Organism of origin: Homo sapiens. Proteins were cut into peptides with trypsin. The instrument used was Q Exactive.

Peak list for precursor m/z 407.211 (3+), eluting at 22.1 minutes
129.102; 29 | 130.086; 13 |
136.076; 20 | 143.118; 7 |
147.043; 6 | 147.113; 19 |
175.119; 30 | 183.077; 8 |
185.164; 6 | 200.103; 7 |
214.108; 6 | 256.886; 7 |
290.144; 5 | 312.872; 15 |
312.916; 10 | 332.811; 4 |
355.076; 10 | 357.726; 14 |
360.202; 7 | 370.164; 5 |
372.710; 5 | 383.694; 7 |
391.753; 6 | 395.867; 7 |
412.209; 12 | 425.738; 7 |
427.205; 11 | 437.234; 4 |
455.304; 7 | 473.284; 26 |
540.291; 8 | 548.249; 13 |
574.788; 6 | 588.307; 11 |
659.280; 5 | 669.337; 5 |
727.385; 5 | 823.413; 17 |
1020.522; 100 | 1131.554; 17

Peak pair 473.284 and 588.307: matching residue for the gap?
Gap: 115.023 | Match: aspartate (D) | Residue mass: 115.027

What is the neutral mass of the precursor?
The value is 1218.611 Da, the product of (m/z − 1.00728) and 3.

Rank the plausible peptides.
AQFERDLQGR
Confidence: 99%

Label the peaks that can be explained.
y1+ 175.119 | b2-NH3+ 183.077 | b2+ 200.103 | y3+ 360.202 | y6++ 372.710 | y7++ 437.234 | y4+ 473.284 | int(FERD) 548.249 | y9++ 574.788 | y5+ 588.307 | y6-NH3+ 727.385 | y8+ 1020.522 | y9-NH3+ 1131.554

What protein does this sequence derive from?
Myosin-9 (MYH9, P35579), residues 1567 to 1576.

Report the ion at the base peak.
The peak at m/z 1020.522 is y8+: the last 8 residues (FERDLQGR), charge 1+.

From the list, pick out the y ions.
y1, y3, y4, y5, y6, y7, y8 and y9.